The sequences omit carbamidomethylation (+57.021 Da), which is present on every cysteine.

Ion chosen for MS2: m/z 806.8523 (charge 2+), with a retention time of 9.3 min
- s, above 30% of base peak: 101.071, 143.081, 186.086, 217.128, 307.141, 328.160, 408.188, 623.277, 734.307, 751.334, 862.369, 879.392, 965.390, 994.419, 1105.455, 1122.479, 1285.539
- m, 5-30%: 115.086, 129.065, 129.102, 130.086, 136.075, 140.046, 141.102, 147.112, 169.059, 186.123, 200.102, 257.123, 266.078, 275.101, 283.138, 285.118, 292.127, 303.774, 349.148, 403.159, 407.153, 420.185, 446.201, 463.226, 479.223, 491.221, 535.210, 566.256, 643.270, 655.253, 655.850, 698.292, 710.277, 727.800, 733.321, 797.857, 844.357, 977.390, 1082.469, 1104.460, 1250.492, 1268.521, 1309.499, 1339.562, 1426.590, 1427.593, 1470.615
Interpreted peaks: 147.112 y1 +K | 307.141 y2 +C | 408.188 y3 +T | 479.223 y4 +A | 566.256 y5 +S | 623.277 y6 +G | 751.334 y7 +Q | 879.392 y8 +Q | 994.419 y9 +D | 1122.479 y10 +Q | 1285.539 y11 +Y | 643.270 y11^2 | 1470.615 y13 +GQ | 143.081 b2 +AA | 200.102 b3 +G | 328.160 b4 +Q | 491.221 b5 +Y | 734.307 b7 +QD | 862.369 b8 +Q | 129.102 y1-18 | 130.086 y1-17 | 733.321 y7-18 | 977.390 y9-17 | 1104.460 y10-18 | 1105.455 y10-17 | 1268.521 y11-17 | 698.292 y12-18^2 | 844.357 b8-18 | 115.086 a2 | 463.226 a5 | 129.065 internal AG | 186.086 internal GQ | 257.123 internal QQ | 292.127 internal QY | 349.148 internal GQY | 407.153 internal YQD | 420.185 internal QYQ | 535.210 internal QYQD | 101.071 Imm-Q | 136.075 Imm-Y
Peptide call: AAGQYQDQQGSATCK (very high)
Mods: only the fixed ones; Formula: C64H101N21O26S; Monoisotopic mass: 1611.6947 Da; Mass error: -2.9 ppm; Bond coverage: 13 of 14; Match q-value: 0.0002; Order taken from the database: none

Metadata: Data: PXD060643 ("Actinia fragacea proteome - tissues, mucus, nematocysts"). The sample was prepared from Actinia fragacea. Digestion: trypsin. Note that the instrument was Q Exactive HF.